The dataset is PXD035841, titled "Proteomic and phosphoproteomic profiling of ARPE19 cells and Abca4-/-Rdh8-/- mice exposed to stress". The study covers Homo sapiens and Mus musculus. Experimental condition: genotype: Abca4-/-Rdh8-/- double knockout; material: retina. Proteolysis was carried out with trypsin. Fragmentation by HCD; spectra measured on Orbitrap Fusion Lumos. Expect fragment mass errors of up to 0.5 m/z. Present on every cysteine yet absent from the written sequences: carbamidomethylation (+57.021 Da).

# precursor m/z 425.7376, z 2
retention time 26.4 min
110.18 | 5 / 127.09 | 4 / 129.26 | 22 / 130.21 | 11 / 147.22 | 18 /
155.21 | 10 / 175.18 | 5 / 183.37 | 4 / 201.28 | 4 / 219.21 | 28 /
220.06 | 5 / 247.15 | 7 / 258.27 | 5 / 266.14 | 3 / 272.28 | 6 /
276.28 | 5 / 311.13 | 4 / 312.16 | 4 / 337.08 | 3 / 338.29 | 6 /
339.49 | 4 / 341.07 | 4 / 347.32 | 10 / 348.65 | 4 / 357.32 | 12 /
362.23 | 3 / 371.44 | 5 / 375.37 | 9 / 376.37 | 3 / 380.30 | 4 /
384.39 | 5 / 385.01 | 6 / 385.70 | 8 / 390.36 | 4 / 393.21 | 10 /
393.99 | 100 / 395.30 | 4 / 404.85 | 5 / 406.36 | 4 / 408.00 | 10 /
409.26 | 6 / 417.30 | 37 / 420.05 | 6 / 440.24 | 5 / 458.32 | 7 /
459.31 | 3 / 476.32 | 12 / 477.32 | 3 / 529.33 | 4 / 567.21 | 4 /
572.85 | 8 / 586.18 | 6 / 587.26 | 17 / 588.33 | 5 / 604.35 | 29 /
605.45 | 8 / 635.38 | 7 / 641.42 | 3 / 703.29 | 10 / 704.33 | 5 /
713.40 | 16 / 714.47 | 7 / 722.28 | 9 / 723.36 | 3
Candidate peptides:
#1 FVQDTLK | 40%
#2 FVKEAEK | 20%
Precursor neutral mass: 849.461 Da
Peak annotations, assuming the first:
110.18 | 5 ? / 127.09 | 4 ? / 129.26 | 22 y1-H2O / 130.21 | 11 ? / 147.22 | 18 y1 /
155.21 | 10 ? / 175.18 | 5 ? / 183.37 | 4 ? / 201.28 | 4 ? / 219.21 | 28 a2 /
220.06 | 5 ? / 247.15 | 7 b2 / 258.27 | 5 ? / 266.14 | 3 ? / 272.28 | 6 ? /
276.28 | 5 ? / 311.13 | 4 ? / 312.16 | 4 ? / 337.08 | 3 ? / 338.29 | 6 ? /
339.49 | 4 ? / 341.07 | 4 ? / 347.32 | 10 a3 / 348.65 | 4 ? / 357.32 | 12 b3-H2O /
362.23 | 3 ? / 371.44 | 5 ? / 375.37 | 9 b3 / 376.37 | 3 ? / 380.30 | 4 ? /
384.39 | 5 ? / 385.01 | 6 ? / 385.70 | 8 ? / 390.36 | 4 ? / 393.21 | 10 ? /
393.99 | 100 ? / 395.30 | 4 ? / 404.85 | 5 ? / 406.36 | 4 ? / 408.00 | 10 ? /
409.26 | 6 ? / 417.30 | 37 ? / 420.05 | 6 ? / 440.24 | 5 ? / 458.32 | 7 y4-H2O /
459.31 | 3 ? / 476.32 | 12 y4 / 477.32 | 3 y4 13C / 529.33 | 4 ? / 567.21 | 4 ? /
572.85 | 8 ? / 586.18 | 6 ? / 587.26 | 17 y5-NH3 / 588.33 | 5 y5-NH3 13C / 604.35 | 29 y5 /
605.45 | 8 y5 13C / 635.38 | 7 ? / 641.42 | 3 ? / 703.29 | 10 y6 / 704.33 | 5 ? /
713.40 | 16 ? / 714.47 | 7 ? / 722.28 | 9 ? / 723.36 | 3 ?